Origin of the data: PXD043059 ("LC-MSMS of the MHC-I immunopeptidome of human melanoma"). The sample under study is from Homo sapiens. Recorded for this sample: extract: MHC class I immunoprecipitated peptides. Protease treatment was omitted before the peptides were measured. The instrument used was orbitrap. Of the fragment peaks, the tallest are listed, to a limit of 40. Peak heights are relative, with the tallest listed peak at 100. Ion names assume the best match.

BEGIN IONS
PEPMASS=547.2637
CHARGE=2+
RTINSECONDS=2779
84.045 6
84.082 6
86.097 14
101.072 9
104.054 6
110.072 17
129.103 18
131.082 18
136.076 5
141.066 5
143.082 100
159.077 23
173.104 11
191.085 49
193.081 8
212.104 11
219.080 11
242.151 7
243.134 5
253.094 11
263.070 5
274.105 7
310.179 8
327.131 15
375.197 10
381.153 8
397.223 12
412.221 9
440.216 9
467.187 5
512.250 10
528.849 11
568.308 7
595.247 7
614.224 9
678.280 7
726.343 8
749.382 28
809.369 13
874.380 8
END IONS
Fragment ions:
ion	m/z
y2 +KY	310.18
y6	749.38
y6++	375.20
b2 +AS	159.08
b2-H2O	141.07
b3-H2O	212.10
b4-H2O	327.13
a2	131.08
internal SAD	274.11
internal PDNL	440.22
internal PDNLK	568.31
imm K-NH3	84.08
imm L/I	86.10
imm Y	136.08
Peptide: ASADPDNLKY (confidence 0.90)
Elemental formula: C47H72N12O18; Bond coverage: 3 of 9; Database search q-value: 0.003; From protein: Serine/threonine-protein kinase SMG1 (SMG1, Q96Q15); Protein positions: 35-44; Protein's organism: Homo sapiens; Residues whose order the peaks leave open: A1-S2, A3-D4, P5-L8, K9-Y10